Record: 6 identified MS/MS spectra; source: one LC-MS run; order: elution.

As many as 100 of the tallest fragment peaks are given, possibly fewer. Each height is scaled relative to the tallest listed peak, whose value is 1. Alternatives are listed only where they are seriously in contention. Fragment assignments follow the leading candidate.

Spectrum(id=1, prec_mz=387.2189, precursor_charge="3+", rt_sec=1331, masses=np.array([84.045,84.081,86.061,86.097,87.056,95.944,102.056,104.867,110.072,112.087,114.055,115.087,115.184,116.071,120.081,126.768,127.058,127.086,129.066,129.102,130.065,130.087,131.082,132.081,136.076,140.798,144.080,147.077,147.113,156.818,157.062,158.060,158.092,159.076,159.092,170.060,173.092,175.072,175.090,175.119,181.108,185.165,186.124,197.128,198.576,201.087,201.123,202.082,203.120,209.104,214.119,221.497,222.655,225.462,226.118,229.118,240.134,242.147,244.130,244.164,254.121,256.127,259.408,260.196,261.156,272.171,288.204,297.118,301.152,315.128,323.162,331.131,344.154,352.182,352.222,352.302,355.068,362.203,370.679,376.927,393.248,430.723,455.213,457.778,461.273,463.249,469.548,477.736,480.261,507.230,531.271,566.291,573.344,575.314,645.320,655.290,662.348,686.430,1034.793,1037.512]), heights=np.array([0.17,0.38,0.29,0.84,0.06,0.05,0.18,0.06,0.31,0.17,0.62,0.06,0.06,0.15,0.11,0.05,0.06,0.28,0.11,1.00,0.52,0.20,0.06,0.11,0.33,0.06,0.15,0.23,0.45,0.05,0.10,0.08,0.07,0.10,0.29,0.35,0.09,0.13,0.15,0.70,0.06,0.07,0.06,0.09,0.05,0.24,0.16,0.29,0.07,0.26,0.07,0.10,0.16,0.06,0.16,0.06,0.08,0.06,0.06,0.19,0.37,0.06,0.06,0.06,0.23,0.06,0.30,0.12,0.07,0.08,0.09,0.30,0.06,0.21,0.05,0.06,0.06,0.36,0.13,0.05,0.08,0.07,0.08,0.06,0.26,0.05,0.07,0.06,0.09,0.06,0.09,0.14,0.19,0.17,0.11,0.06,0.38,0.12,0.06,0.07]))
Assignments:
* 147.113 = y1 +K
* 573.344 = y5
* 686.430 = y6 +I
* 393.248 = y7++ +V
* 457.778 = y8++ +E
* 175.072 = b2 +SS
* 129.102 = y1-H2O
* 130.087 = y1-NH3
* 157.062 = b2-H2O
* 147.077 = a2
* 84.045 = immonium E-H2O
* 84.081 = immonium K-NH3
* 86.097 = immonium L/I
* 102.056 = immonium E
* 112.087 = immonium R-NH3
Interpretation: SSAEVIAQARK
Posterior probability: 90%
Mods: none
Error: -0.7 ppm
Stretches of unproven order: A7-R10

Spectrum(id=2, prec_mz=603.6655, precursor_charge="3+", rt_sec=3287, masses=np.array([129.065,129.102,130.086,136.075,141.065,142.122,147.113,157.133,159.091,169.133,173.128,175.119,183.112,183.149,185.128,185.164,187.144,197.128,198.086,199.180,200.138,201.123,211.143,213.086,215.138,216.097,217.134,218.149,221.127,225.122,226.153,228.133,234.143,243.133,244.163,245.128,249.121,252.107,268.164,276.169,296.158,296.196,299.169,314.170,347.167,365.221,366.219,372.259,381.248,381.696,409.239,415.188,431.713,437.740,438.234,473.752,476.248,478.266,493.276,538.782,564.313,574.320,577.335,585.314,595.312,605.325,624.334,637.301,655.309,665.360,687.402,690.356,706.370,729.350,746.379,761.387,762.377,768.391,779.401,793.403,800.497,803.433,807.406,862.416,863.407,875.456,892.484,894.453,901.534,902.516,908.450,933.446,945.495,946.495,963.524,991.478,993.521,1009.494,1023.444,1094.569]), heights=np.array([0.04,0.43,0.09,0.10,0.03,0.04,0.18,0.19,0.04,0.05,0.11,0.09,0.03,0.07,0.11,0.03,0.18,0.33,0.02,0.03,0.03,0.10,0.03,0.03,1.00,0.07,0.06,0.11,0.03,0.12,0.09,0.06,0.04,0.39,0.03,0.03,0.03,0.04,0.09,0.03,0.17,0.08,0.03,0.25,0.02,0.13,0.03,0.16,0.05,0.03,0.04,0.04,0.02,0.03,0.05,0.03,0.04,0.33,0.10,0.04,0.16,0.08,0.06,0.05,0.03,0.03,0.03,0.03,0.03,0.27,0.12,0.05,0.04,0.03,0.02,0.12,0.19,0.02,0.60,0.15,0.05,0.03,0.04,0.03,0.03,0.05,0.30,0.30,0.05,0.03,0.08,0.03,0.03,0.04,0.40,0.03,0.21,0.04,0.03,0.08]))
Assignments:
* 147.113 = y1 +K
* 372.259 = y3 +PK
* 574.320 = y5 +SD
* 687.402 = y6 +L
* 800.497 = y7 +I
* 901.534 = y8 +T
* 276.169 = b2 +FK
* 690.356 = b6
* 761.387 = b7 +A
* 908.450 = b8 +F
* 1009.494 = b9 +T
* 129.102 = y1-H2O
* 130.086 = y1-NH3
* 991.478 = b9-H2O
Interpretation: FKEVGEAFTILSDPKK
Posterior probability: 90%
Mods: none
Error: +1.5 ppm
Stretches of unproven order: F1-K2, E3-E6, S12-D13, P14-K15

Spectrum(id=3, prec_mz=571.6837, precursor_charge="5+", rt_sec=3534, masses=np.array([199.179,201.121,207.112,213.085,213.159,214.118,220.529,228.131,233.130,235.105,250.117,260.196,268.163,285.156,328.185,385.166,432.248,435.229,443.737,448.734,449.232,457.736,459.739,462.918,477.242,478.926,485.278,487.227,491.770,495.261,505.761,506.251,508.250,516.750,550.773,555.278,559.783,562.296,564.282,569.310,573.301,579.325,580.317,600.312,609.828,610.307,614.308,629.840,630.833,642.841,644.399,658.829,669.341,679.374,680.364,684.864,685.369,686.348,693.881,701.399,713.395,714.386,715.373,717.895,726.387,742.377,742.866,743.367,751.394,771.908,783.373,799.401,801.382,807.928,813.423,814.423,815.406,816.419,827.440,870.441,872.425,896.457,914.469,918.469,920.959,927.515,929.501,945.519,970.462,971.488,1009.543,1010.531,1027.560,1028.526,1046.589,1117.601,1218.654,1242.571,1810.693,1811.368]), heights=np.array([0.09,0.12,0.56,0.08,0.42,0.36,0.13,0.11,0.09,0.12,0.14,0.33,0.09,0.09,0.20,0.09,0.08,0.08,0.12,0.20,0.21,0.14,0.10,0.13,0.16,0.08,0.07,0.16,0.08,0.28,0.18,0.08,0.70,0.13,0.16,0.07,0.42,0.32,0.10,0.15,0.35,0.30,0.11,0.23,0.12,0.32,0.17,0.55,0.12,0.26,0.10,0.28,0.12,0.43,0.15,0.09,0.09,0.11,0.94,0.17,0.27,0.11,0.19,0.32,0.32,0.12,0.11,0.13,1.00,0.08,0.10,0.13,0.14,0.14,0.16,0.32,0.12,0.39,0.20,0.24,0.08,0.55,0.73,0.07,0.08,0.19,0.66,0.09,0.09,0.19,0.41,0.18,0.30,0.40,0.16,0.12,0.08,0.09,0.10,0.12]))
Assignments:
* 432.248 = y3 +KER
* 569.310 = y4 +H
* 285.156 = y4++
* 918.469 = y7 +TTF
* 459.739 = y7++
* 495.261 = y8++ +A
* 559.783 = y9++ +E
* 610.307 = y10++ +T
* 235.105 = b2 +AY
* 799.401 = y6-H2O
* 971.488 = y8-H2O
* 550.773 = y9-H2O++
* 207.112 = a2
Interpretation: AYGNLGNTHYLLGNFTEATTFHKER
Posterior probability: 90%
Mods: none
Error: -0.5 ppm
Stretches of unproven order: A1-Y2, G3-F15, T19-F21, K23-R25

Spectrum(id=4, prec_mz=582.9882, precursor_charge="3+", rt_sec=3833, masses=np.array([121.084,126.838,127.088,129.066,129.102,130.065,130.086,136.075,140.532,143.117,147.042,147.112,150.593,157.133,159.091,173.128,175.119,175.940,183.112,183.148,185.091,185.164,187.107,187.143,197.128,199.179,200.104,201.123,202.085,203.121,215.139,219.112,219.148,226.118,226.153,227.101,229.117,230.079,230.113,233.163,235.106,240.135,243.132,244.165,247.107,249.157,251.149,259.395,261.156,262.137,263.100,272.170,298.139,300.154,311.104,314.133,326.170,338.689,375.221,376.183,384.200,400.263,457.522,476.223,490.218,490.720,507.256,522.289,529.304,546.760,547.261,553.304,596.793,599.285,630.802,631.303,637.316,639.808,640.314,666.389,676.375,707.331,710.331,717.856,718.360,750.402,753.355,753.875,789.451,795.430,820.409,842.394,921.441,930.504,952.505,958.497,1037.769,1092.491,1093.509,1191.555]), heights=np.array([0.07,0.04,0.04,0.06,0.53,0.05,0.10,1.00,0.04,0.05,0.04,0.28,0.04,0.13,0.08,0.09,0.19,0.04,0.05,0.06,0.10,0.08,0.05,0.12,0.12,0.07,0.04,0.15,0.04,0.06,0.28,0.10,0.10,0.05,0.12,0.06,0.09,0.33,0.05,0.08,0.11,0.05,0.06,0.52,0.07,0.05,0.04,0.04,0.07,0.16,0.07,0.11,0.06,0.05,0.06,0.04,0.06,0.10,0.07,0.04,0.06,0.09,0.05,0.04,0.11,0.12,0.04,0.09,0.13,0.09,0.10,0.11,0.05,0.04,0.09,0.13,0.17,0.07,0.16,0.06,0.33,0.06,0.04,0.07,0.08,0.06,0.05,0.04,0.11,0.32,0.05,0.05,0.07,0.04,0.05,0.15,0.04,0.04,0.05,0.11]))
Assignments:
* 175.119 = y1 +R
* 272.170 = y2 +P
* 400.263 = y3 +K
* 529.304 = y4 +E
* 676.375 = y5 +F
* 338.689 = y5++
* 789.451 = y6 +L
* 952.505 = y7 +Y
* 553.304 = b5
* 666.389 = b6 +L
* 795.430 = b7 +E
* 958.497 = b8 +Y
* 127.088 = b2-NH3++
* 930.504 = a8
* 326.170 = internal PDL
* 136.075 = immonium Y
Interpretation: LRAPDLEYLFEKPR
Posterior probability: 99%
Mods: none
Error: -2.1 ppm
Stretches of unproven order: L1-D5

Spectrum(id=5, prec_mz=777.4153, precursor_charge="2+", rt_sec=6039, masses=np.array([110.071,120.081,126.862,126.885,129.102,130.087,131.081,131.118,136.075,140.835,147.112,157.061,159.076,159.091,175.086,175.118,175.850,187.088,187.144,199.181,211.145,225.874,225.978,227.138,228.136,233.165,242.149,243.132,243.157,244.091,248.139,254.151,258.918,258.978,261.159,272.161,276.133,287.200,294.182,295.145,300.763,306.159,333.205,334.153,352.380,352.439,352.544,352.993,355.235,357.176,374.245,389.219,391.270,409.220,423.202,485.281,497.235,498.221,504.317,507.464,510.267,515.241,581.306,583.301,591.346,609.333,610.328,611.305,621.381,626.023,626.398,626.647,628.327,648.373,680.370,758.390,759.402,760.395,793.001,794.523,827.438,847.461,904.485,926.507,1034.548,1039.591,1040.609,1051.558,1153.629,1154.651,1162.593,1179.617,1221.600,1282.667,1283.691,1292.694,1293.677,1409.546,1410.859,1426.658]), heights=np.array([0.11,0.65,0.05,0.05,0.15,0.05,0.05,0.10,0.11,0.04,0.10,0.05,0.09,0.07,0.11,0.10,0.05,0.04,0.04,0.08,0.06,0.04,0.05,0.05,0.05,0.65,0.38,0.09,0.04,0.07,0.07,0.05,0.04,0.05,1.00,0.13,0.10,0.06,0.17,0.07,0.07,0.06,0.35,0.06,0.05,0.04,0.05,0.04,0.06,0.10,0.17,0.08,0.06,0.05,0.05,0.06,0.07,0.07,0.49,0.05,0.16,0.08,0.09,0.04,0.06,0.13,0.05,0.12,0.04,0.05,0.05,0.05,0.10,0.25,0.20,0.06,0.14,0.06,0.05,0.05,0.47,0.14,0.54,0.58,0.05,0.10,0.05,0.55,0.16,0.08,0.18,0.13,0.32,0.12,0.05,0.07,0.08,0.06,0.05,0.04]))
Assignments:
* 409.220 = y3 +RFS
* 510.267 = y4 +T
* 609.333 = y5 +V
* 680.370 = y6 +A
* 827.438 = y7 +F
* 926.507 = y8 +V
* 1039.591 = y9 +I
* 1153.629 = y10 +N
* 1282.667 = y11 +E
* 159.076 = b2 +SA
* 272.161 = b3 +L
* 515.241 = b5 +EN
* 628.327 = b6 +I
* 254.151 = b3-H2O
* 497.235 = b5-H2O
* 498.221 = b5-NH3
* 610.328 = b6-H2O
* 611.305 = b6-NH3
* 1283.691 = b12-H2O
* 131.081 = a2
* 357.176 = internal LEN
* 120.081 = immonium F
Interpretation: SALENIVFAVTRFS
Posterior probability: 90%
Mods: none
Error: -5.7 ppm
Stretches of unproven order: S1-A2, R12-S14

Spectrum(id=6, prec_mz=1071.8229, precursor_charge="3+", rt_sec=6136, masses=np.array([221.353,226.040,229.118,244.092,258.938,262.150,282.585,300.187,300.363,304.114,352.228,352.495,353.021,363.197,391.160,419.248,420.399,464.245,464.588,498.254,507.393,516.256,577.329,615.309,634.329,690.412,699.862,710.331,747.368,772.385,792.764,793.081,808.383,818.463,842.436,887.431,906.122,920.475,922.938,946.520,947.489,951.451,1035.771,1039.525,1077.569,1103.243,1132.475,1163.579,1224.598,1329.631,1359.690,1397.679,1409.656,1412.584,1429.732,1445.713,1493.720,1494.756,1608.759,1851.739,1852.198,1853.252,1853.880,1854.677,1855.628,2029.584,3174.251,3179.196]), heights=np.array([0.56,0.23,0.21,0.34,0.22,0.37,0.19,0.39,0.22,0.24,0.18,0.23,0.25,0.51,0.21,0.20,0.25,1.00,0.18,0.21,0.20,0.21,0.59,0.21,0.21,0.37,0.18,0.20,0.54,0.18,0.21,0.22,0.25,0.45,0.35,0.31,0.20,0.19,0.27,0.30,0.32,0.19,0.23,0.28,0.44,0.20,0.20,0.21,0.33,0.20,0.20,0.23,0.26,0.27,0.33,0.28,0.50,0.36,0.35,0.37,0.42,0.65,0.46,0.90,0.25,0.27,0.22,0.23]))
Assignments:
* 262.150 = y2 +SR
* 363.197 = y3 +T
* 464.245 = y4 +T
* 577.329 = y5 +L
* 690.412 = y6 +L
* 818.463 = y7 +Q
* 946.520 = y8 +Q
* 1077.569 = y9 +M
* 1224.598 = y10 +M(ox)
* 1493.720 = y13 +PTA
* 747.368 = y13++
* 1608.759 = y14 +D
* 300.187 = b3 +TVV
* 516.256 = b5 +SE
* 1429.732 = y13-CH4SO
* 498.254 = b5-H2O
* 808.383 = b7-H2O
* 391.160 = internal FQD
Interpretation: TVVSEFYDEM(ox)IFQDPTAM(ox)MQQLLTTSR
Posterior probability: 90%
Mods: oxidation on M10 and oxidation on M18
Error: -7.7 ppm
Stretches of unproven order: T1-V3, S4-E5, F6-Q13, P15-A17, S26-R27

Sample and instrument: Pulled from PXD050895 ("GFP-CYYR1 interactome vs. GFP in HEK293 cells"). The biological material was derived from Homo sapiens. The study asks which proteins interact with the previously uncharacterised protein CYYR1. HEK293 cells were transfected with GFP-CYYR1 or GFP alone, and lysates were purified on GFP-Trap resin and compared by label-free quantitative proteomics, with five biological replicates per condition. Digestion enzyme: trypsin. How were the spectra acquired? On Q Exactive HF-X, using HCD.